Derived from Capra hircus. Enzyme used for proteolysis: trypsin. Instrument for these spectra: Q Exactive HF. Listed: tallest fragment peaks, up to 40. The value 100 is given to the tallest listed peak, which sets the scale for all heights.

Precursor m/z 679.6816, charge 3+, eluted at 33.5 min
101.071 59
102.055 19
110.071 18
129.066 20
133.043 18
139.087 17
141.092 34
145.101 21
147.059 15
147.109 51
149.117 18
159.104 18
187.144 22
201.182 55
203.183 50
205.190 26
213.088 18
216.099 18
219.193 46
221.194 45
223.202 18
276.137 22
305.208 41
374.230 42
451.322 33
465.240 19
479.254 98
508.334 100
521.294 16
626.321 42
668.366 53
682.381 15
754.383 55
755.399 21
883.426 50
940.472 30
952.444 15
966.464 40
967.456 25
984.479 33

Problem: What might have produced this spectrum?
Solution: (itraq8)-C(pam)FQETIGSQC(cam)GK(itraq8), probable, 90%

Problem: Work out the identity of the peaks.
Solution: 508.33 [y(2)], 479.25 [b(1)], 101.07 [immonium Q], 754.38 [b(3)], 668.37 [y(3)], 883.43 [b(4)], 626.32 [b(2)], 966.46 [b(5)-18], 451.32 [y(1)], 984.48 [b(5)], 940.47 [y(6)], 967.46 [b(5)-17], 102.06 [immonium E], 216.10 [int. SQ], 133.04 [immonium C(cam)]